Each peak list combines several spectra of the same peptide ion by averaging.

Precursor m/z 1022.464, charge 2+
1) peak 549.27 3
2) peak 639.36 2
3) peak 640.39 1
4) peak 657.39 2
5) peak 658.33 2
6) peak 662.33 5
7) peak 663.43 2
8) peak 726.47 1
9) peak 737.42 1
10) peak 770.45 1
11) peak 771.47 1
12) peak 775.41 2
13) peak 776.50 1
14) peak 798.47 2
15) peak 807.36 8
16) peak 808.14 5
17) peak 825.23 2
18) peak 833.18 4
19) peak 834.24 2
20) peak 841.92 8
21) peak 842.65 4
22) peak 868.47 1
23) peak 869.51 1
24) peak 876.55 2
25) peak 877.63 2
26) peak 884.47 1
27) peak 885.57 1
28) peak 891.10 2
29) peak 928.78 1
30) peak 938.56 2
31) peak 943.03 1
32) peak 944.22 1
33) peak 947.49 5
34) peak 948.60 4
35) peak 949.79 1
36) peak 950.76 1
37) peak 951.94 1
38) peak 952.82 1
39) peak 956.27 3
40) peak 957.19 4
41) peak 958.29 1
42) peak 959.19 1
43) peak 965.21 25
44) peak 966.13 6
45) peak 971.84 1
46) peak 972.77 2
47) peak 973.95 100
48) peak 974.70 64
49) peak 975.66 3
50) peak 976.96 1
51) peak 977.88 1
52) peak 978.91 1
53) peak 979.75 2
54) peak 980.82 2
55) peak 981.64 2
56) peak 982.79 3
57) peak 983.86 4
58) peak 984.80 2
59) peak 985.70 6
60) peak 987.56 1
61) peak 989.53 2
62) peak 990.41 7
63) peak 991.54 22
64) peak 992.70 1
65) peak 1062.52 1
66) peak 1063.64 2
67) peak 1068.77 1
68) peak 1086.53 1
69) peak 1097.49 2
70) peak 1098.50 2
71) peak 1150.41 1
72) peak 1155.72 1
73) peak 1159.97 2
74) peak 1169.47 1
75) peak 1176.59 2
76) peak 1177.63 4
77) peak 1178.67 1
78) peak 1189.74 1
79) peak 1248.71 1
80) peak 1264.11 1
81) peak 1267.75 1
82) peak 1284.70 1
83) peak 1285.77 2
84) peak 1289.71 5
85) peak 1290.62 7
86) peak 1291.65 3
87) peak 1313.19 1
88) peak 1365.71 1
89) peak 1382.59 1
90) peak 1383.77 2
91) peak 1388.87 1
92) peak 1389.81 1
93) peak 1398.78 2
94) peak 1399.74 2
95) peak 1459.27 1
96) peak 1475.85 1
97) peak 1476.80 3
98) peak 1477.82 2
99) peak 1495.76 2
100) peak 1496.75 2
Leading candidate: TYS[+79.9663]HSVLNDATLLC[+57.0215]QNK
Probability: 75%
Next best: T[+79.9663]YSHSVLNDATLLC[+57.0215]QNK 20%; TYSHS[+79.9663]VLNDATLLC[+57.0215]QNK 5%
The fragments leave the site open.
Labelled peaks for the first candidate: {"549.27": "y4", "657.39": "b6-H3PO4", "662.33": "y5", "663.43": "y5 M+1", "807.36": "y14++", "841.92": "y15-H3PO4++", "884.47": "b8-H3PO4", "947.49": "y8", "973.95": "precursor-H3PO4++", "1097.49": "b9", "1176.59": "y10", "1289.71": "y11"}

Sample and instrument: The sample was obtained from Plasmodium falciparum. Peptide fragmentation: CID. Fragment m/z values are accurate only to about 0.5.